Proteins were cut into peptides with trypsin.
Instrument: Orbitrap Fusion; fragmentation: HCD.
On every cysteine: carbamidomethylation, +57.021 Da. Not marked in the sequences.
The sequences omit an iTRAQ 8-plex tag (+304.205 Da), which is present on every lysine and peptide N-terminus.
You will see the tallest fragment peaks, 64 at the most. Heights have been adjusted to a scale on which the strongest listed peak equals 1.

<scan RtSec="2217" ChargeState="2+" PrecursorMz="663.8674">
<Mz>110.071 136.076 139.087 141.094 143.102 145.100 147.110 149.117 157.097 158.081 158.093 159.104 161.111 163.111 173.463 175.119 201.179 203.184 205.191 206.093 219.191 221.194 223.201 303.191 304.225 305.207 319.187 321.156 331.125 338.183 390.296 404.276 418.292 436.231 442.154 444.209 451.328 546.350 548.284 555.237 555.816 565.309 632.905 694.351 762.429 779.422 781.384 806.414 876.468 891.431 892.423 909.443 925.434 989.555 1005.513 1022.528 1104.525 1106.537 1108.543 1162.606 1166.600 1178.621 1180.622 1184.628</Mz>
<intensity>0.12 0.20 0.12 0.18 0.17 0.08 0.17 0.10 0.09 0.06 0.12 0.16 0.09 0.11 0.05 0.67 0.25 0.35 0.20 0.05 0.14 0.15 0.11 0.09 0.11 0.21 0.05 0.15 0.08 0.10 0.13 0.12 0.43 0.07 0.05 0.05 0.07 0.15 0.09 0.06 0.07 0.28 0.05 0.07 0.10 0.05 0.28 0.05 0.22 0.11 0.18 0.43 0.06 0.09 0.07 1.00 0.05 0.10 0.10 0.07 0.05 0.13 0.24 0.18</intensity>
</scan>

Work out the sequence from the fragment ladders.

From precursor m/z 663.8674 and charge 2+, the neutral mass comes to 1325.720 Da.

In the y series, reading runs from the C-terminus and begins at water plus a proton (19.018):
y1 175.119: +156.101 = R
y2 338.183: +163.064 = Y
y4 565.309: +227.126 = perhaps A + R, or L/I + N, or Q + V (order unknown)
y5 694.351: +129.042 = E
y6 781.384: +87.033 = S
y7 909.443: +128.059 = Q
Whole peptide (MH+) minus the last y ion: 417.28 = L/I with the terminal +304.21

b ions in order from the N-terminus, measured from a proton (1.007):
b1 418.292: +417.285 = L/I with the terminal +304.21
b2 546.350: +128.058 = Q
b4 762.429: +216.079 = perhaps D + T, or E + S (order unknown)
b5 876.468: +114.039 = N
b6 989.555: +113.087 = L/I
Subtracting water and the last b ion from MH+: 319.16 = perhaps R + Y (order unknown)

For the matched peptide, LQSENLYR, the calculated mass is 1325.725 Da. The ladders do not distinguish L from I.

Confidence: confident, 99%
Fragment annotation: 136.076: imm. Y; 158.093: y1-NH3+; 175.119: y1+; 321.156: y2-NH3+; 331.125: SEN internal; 338.183: y2+; 418.292: b1+; 444.209: SENL internal; 546.350: b2+; 548.284: y4-NH3+; 565.309: y4+; 694.351: y5+; 762.429: b4+; 781.384: y6+; 876.468: b5+; 891.431: y7-H2O+; 892.423: y7-NH3+; 909.443: y7+; 989.555: b6+